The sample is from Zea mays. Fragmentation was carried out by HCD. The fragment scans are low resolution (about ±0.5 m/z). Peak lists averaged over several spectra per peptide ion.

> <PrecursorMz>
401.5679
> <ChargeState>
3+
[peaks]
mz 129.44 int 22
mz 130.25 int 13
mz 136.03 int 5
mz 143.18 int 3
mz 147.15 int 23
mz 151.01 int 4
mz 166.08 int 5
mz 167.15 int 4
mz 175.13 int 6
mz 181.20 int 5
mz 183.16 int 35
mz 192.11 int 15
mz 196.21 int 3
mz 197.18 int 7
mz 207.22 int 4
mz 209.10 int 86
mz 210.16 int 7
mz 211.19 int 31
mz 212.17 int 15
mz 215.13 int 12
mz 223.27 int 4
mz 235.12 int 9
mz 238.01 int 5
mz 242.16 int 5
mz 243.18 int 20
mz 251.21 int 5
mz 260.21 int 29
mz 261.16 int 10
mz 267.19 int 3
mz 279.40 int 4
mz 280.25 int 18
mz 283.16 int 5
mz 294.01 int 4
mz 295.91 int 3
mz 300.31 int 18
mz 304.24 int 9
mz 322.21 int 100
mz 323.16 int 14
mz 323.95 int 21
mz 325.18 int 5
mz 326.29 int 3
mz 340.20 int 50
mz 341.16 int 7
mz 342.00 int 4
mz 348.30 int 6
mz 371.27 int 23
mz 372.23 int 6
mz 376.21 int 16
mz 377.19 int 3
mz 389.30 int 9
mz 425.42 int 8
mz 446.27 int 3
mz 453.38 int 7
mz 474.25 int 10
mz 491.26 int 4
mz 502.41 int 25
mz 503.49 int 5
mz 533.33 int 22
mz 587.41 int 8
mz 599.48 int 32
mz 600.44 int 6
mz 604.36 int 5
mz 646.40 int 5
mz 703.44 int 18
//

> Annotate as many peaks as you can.
147.15 y1; 260.21 y2; 389.30 y3; 502.41 y4; 599.48 y5; 300.31 y5^2; 209.10 b2; 322.21 b3; 533.33 b5; 267.19 b5^2; 604.36 b6; 243.18 y2-NH3; 371.27 y3-H2O; 304.24 b3-H2O; 181.20 a2; 503.49 y4 iso1; 600.44 y5 iso1

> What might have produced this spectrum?
AHIPNAPLEIK - almost certain, 99%

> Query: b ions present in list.
b2, b3, b5 and b6.

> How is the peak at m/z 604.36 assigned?
The signal at m/z 604.36 is annotated b6: the first 6 residues (AHIPNA), charge 1+.